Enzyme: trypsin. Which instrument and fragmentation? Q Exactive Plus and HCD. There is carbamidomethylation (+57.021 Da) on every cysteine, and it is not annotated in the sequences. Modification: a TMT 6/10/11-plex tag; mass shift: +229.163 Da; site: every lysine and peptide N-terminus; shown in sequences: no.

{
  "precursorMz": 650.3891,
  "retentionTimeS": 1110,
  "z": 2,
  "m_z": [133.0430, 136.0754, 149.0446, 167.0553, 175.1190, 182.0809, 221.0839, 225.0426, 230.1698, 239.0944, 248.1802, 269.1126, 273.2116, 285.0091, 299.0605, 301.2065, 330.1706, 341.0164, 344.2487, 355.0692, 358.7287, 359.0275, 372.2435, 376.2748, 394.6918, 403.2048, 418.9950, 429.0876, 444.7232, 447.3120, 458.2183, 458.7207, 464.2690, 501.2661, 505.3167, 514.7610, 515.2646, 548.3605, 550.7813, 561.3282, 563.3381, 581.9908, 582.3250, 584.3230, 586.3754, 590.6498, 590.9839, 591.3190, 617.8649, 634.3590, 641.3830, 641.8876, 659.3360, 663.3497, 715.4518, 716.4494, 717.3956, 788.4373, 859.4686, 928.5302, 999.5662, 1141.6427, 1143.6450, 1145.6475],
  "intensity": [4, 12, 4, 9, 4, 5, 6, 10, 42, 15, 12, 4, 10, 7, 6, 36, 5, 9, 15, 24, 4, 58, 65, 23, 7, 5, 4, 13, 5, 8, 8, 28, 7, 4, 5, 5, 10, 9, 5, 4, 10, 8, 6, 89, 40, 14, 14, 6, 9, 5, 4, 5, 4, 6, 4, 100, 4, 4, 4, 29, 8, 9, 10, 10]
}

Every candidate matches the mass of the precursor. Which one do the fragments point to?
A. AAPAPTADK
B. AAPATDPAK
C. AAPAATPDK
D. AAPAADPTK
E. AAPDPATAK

Option E, AAPDPATAK. The matched b and y ions number 5 for A, 7 for B, 5 for C, 5 for D and 10 for E.

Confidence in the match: 99%
Annotated peaks: 230.1698 tag ion | 273.2116 a1 | 301.2065 b1 | 344.2487 a2 | 358.7287 y5²⁺ | 372.2435 b2 | 376.2748 y1 | 447.3120 y2 | 548.3605 y3 | 584.3230 b4 | 641.3830 p-H2O²⁺ | 641.8876 p-H2O²⁺+i | 716.4494 y5 | 928.5302 y7 | 999.5662 y8